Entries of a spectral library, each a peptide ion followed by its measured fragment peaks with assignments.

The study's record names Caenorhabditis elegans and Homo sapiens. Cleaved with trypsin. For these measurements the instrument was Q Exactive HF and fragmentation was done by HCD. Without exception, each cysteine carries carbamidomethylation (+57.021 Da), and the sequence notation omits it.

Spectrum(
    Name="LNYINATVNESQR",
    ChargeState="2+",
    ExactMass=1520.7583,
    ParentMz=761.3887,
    mz=[110.072, 120.081, 127.087, 129.103, 130.087, 131.082, 136.063, 136.076, 141.103, 143.118, 147.113, 159.076, 169.098, 170.093, 171.076, 171.113, 175.119, 183.113, 187.144, 197.128, 199.108, 200.139, 201.124, 202.083, 204.135, 211.108, 212.104, 215.139, 216.099, 218.095, 225.159, 226.119, 226.155, 227.103, 228.134, 230.113, 233.130, 240.135, 242.150, 244.094, 249.160, 254.149, 258.145, 261.123, 270.180, 272.162, 275.172, 277.155, 278.113, 301.185, 302.726, 311.172, 316.108, 325.189, 329.182, 346.178, 363.203, 372.225, 373.129, 390.211, 391.198, 410.241, 428.252, 444.169, 459.265, 461.237, 531.194, 558.289, 563.738, 572.247, 612.298, 618.229, 629.326, 633.293, 653.774, 654.287, 705.265, 708.336, 722.294, 732.367, 733.361, 743.405, 819.307, 820.431, 821.420, 833.411, 904.453, 905.480, 932.385, 994.454, 1001.462, 1006.522, 1018.489, 1039.528, 1046.429, 1131.571, 1135.548, 1143.482, 1267.686, 1294.631],
    int=[25, 14, 24, 26, 12, 10, 6, 100, 7, 8, 28, 16, 7, 9, 5, 11, 25, 9, 61, 7, 9, 12, 6, 7, 7, 8, 25, 49, 5, 5, 5, 13, 18, 9, 68, 6, 6, 13, 6, 11, 24, 9, 12, 5, 5, 6, 5, 5, 6, 5, 5, 8, 6, 8, 13, 6, 5, 38, 10, 8, 32, 7, 6, 6, 6, 6, 6, 14, 6, 16, 5, 7, 7, 11, 6, 6, 10, 5, 6, 9, 6, 5, 12, 7, 7, 21, 16, 6, 9, 19, 8, 11, 49, 6, 9, 11, 6, 25, 5, 6],
    annotation=["", "", "", "", "", "", "", "imm(Y)", "", "", "", "", "", "", "", "", "y1", "", "", "", "", "a2", "", "", "", "b2-NH3", "", "", "", "", "", "", "", "", "b2", "", "", "", "", "", "", "int ATV-H2O", "", "", "", "int ATV", "", "", "", "", "", "", "", "", "", "", "a3", "", "", "y3", "b3", "", "", "", "", "", "", "", "", "", "", "", "", "y5", "", "", "", "", "", "y6", "", "", "", "", "", "y7", "y8", "", "", "", "y9-NH3", "", "y9", "", "", "y10", "", "", "", "y11"]
)
Probability correct: 0.99

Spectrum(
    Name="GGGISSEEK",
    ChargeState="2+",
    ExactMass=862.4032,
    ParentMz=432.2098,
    mz=[64.360, 64.364, 69.071, 70.066, 72.081, 74.061, 75.056, 84.045, 84.081, 86.097, 87.056, 88.040, 101.071, 101.108, 102.055, 110.072, 115.051, 127.051, 128.071, 129.066, 129.102, 130.087, 136.075, 143.105, 143.118, 147.077, 147.113, 155.081, 157.061, 158.092, 159.077, 171.077, 171.113, 172.072, 173.091, 173.129, 175.072, 175.119, 183.112, 187.107, 187.144, 189.087, 197.128, 199.072, 200.139, 201.123, 213.123, 217.082, 218.149, 222.124, 228.134, 234.145, 239.151, 240.102, 240.134, 241.082, 246.156, 246.181, 257.161, 258.113, 258.144, 259.094, 268.096, 276.155, 277.149, 285.154, 286.104, 286.140, 290.132, 302.712, 303.177, 304.114, 309.157, 325.673, 328.114, 346.124, 346.676, 357.179, 366.183, 369.177, 387.189, 405.206, 408.692, 414.206, 415.146, 423.197, 463.226, 474.220, 492.231, 504.241, 520.241, 531.237, 543.243, 544.224, 553.284, 561.251, 579.263, 648.279, 692.348, 749.370],
    int=[2, 1, 2, 4, 4, 2, 3, 7, 12, 100, 16, 2, 4, 2, 9, 3, 30, 7, 1, 2, 18, 11, 2, 2, 65, 2, 24, 2, 5, 3, 1, 1, 9, 20, 1, 2, 4, 8, 3, 3, 15, 2, 2, 3, 4, 4, 2, 5, 2, 4, 3, 1, 7, 1, 7, 3, 3, 2, 33, 1, 24, 5, 1, 24, 1, 2, 10, 1, 2, 2, 1, 7, 2, 3, 1, 3, 2, 1, 3, 2, 9, 4, 1, 2, 2, 2, 1, 2, 16, 2, 1, 1, 2, 1, 2, 5, 87, 3, 5, 8],
    annotation=["", "", "", "", "", "", "", "imm(E-H2O)", "imm(K-NH3)", "imm(L/I)", "a2", "", "", "imm(K)", "imm(E)", "", "b2", "", "", "", "y1-H2O", "y1-NH3", "", "", "int GI-CO", "int SS-CO", "y1", "", "int SS-H2O", "", "", "", "int GI", "b3", "", "int IS-CO", "int SS", "", "int IS-H2O", "", "", "int SE-CO", "", "int SE-H2O", "", "int IS", "", "int SE", "", "", "int GGI", "", "", "", "", "int EE-H2O", "", "", "a4", "", "y2-H2O", "int EE", "", "y2", "", "b4", "int SSE-H2O", "", "y5^2+", "", "", "int SSE", "", "", "int SEE-H2O", "int SEE", "y6^2+", "", "y7-H2O^2+", "", "y3-H2O", "", "", "", "", "", "", "y4-H2O", "y4", "", "", "", "", "", "", "y5-H2O", "y5", "", "y6", "y7"]
)
Probability correct: 0.99

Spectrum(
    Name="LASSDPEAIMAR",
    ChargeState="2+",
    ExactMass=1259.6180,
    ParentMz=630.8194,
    mz=[88.040, 101.071, 102.055, 110.072, 120.081, 129.066, 129.103, 130.087, 131.081, 136.076, 138.055, 141.065, 143.081, 143.118, 147.113, 155.081, 155.118, 157.061, 157.097, 157.134, 158.093, 159.077, 159.113, 167.081, 169.060, 169.097, 169.134, 171.076, 171.112, 173.092, 173.129, 175.071, 175.119, 183.113, 185.092, 185.129, 185.165, 186.088, 187.071, 187.108, 197.128, 198.087, 199.107, 199.180, 201.123, 204.135, 211.108, 215.139, 216.098, 225.098, 226.118, 227.103, 227.176, 228.134, 229.120, 230.113, 243.134, 244.093, 258.109, 258.145, 272.088, 272.160, 280.166, 290.098, 291.167, 294.180, 298.139, 302.097, 314.136, 316.151, 329.191, 377.196, 394.212, 396.197, 404.250, 413.207, 431.238, 441.161, 456.211, 481.233, 490.278, 518.279, 561.322, 578.312, 647.312, 690.362, 691.395, 718.379, 746.388, 758.396, 759.398, 780.331, 787.415, 833.407, 858.459, 859.464, 902.445, 989.479, 1076.507, 1147.537],
    int=[6, 37, 14, 52, 24, 10, 33, 22, 7, 45, 13, 7, 6, 8, 36, 7, 8, 7, 15, 57, 8, 22, 8, 7, 6, 6, 9, 8, 9, 6, 43, 6, 41, 15, 19, 61, 9, 8, 22, 15, 9, 6, 7, 17, 31, 11, 8, 9, 9, 8, 6, 10, 14, 6, 7, 6, 6, 6, 6, 8, 15, 12, 6, 7, 17, 9, 8, 15, 14, 11, 6, 11, 31, 6, 15, 12, 6, 10, 7, 7, 8, 10, 17, 11, 10, 10, 10, 6, 7, 6, 9, 6, 100, 6, 7, 8, 10, 12, 29, 9],
    annotation=["imm(D)", "", "imm(E)", "", "", "", "", "", "", "", "", "", "", "", "", "", "", "", "", "a2", "y1-NH3", "", "", "", "", "", "", "", "", "", "", "", "y1", "", "", "b2", "", "", "", "", "", "", "", "", "", "", "", "", "", "", "", "", "", "", "", "", "", "", "", "", "int SSD-H2O", "b3", "", "int SSD", "", "", "int PEA", "", "", "", "", "y3", "y7^2+", "", "", "", "", "", "b5-H2O", "", "y4", "", "y5", "", "", "y6", "", "", "", "", "", "", "y7", "", "", "", "y8", "y9", "y10", "y11"]
)
Probability correct: 0.99

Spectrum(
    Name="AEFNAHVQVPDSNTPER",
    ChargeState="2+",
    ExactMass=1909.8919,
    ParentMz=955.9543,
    mz=[136.076, 143.082, 147.114, 152.058, 173.092, 175.119, 185.129, 197.129, 200.104, 201.126, 209.104, 214.120, 214.156, 218.150, 237.135, 242.153, 243.146, 256.167, 258.111, 262.120, 271.140, 296.163, 297.159, 302.712, 308.171, 312.052, 313.189, 317.220, 327.206, 333.158, 339.203, 342.180, 356.232, 364.128, 367.200, 374.126, 379.213, 384.232, 385.226, 401.218, 410.242, 438.239, 445.174, 455.267, 462.207, 480.280, 533.239, 609.323, 625.276, 642.301, 670.293, 671.309, 689.847, 703.336, 725.368, 726.390, 738.375, 739.378, 741.375, 769.363, 820.373, 833.888, 840.510, 853.405, 880.379, 897.422, 911.538, 915.417, 916.433, 927.515, 937.546, 946.436, 946.935, 996.489, 1014.491, 1015.514, 1025.499, 1096.485, 1097.485, 1125.533, 1142.546, 1198.540, 1241.610, 1242.632, 1268.584, 1269.563, 1270.584, 1364.617, 1378.666, 1382.629, 1383.588, 1384.620, 1449.708, 1454.626, 1455.618, 1456.641, 1508.677, 1526.665, 1529.699, 1639.769],
    int=[9, 28, 16, 8, 8, 43, 11, 6, 18, 7, 6, 6, 13, 26, 11, 6, 6, 9, 9, 8, 100, 13, 17, 11, 6, 6, 13, 16, 12, 7, 11, 13, 11, 10, 18, 7, 8, 23, 13, 13, 13, 10, 7, 16, 8, 27, 20, 7, 7, 33, 38, 7, 19, 45, 12, 7, 6, 10, 15, 30, 6, 9, 9, 9, 6, 28, 14, 95, 13, 13, 14, 8, 17, 25, 29, 8, 7, 7, 11, 18, 62, 17, 57, 11, 14, 22, 8, 7, 29, 11, 12, 20, 10, 9, 32, 12, 6, 27, 9, 13],
    annotation=["", "", "", "", "a2", "y1", "", "", "", "", "", "", "", "", "", "", "", "", "", "", "", "", "", "", "int AHV", "", "", "", "int VQV", "int FNA", "", "", "", "", "", "", "", "", "", "y3", "", "", "b4-NH3", "", "", "", "b5", "", "", "a6", "b6", "", "y12^2+", "y6", "y13^2+", "", "", "", "", "b7", "", "", "", "", "", "b8", "", "y8", "", "", "", "", "precursor-H2O^2+", "b9", "y9", "", "", "", "", "y10-NH3", "y10", "", "y11", "", "", "", "", "", "y12", "", "", "", "y13", "", "", "", "", "", "", ""]
)
Probability correct: 0.99